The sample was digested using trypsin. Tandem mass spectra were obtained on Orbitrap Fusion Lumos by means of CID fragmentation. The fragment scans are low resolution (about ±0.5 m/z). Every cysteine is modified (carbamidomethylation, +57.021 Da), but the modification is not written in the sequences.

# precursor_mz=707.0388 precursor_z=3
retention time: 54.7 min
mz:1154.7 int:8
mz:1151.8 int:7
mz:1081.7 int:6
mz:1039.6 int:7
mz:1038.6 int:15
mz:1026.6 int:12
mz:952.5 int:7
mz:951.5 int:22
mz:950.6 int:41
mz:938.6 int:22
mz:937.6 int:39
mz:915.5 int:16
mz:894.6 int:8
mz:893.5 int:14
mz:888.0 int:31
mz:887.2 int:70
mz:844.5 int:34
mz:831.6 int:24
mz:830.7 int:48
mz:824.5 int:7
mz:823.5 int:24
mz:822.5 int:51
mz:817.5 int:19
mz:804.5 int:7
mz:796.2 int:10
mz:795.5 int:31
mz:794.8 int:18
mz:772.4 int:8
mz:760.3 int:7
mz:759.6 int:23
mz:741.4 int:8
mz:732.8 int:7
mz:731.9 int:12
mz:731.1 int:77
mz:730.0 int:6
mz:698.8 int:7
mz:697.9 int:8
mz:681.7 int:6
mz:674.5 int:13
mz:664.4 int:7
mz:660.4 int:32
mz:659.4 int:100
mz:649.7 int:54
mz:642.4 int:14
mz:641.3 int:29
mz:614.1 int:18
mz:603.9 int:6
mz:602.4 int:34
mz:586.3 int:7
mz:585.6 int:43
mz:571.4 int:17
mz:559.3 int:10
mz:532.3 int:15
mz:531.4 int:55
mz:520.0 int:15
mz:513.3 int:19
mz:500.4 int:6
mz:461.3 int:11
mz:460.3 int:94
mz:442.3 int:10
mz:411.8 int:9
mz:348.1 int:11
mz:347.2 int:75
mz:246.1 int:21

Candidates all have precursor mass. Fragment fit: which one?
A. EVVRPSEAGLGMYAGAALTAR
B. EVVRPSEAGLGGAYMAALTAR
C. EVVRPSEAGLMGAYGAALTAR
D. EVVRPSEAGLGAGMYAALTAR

C = EVVRPSEAGLMGAYGAALTAR. Matching b and y ions: 18 for A, 13 for B, 22 for C and 13 for D.

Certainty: almost certain, 99%
Peak annotations: 246.1 y2; 347.2 y3; 460.3 y4; 531.4 y5; 602.4 y6; 659.4 y7; 822.5 y8; 411.8 y8^2; 893.5 y9; 950.6 y10; 1081.7 y11; 1038.6 b10; 520.0 b10^2; 585.6 b11^2; 614.1 b12^2; 649.7 b13^2; 731.1 b14^2; 759.6 b15^2; 794.8 b16^2; 830.7 b17^2; 887.2 b18^2; 937.6 b19^2; 442.3 y4-H2O; 513.3 y5-H2O; 641.3 y7-H2O; 804.5 y8-H2O; 461.3 y4 isotope; 532.3 y5 isotope; 660.4 y7 isotope; 823.5 y8 isotope; 894.6 y9 isotope; 951.5 y10 isotope; 1039.6 b10 isotope